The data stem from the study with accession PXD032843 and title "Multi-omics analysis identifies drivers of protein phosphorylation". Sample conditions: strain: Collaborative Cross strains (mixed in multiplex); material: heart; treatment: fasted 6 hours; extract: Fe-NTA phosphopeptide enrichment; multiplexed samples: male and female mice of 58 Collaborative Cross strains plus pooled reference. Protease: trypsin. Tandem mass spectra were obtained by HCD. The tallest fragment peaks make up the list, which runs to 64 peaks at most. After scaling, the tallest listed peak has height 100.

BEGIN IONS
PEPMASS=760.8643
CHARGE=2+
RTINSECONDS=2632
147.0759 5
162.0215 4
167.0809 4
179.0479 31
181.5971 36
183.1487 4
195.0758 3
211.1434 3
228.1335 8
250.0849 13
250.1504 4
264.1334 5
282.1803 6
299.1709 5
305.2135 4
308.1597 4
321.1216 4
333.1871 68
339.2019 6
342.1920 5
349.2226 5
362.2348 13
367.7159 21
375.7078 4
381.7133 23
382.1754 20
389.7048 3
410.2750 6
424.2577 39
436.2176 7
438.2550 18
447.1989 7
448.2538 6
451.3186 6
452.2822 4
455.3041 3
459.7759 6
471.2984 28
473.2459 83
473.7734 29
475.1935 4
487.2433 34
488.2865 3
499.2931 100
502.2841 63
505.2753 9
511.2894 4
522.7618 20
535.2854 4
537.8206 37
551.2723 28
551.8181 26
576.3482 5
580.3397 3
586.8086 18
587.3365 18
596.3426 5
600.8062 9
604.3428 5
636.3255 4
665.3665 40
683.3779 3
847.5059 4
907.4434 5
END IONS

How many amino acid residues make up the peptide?
Length: 12 residues.

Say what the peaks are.
179.0479 y(1)+ +C(cam), 250.0849 y(2)+ +A, 321.1216 y(3)+ +A, 362.2348 b(1)+ +(tmtpro)-G, 499.2931 b(2)+ +H, 596.3426 b(3)+ +P, 487.2433 b(6)++ +S(ph)PL, 522.7618 b(7)++ +A, 551.2723 b(8)++ +G, 600.8062 b(9)++ +V, 636.3255 b(10)++ +A, 665.3665 b(4)-H3PO4+, 438.2550 b(6)-H3PO4++, 473.7734 b(7)-H3PO4++, 502.2841 b(8)-H3PO4++, 551.8181 b(9)-H3PO4++, 587.3365 b(10)-H3PO4++, 471.2984 a(2)+, 183.1487 internal PL-CO, 211.1434 internal PL, 228.1335 internal AGV, 282.1803 internal PLA, 299.1709 internal AGVA, 339.2019 internal PLAG, 475.1935 internal PS(ph)PL, 305.2135 whole tag

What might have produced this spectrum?
- (tmtpro)-GHPS(ph)PLAGVAAC(cam) - 99%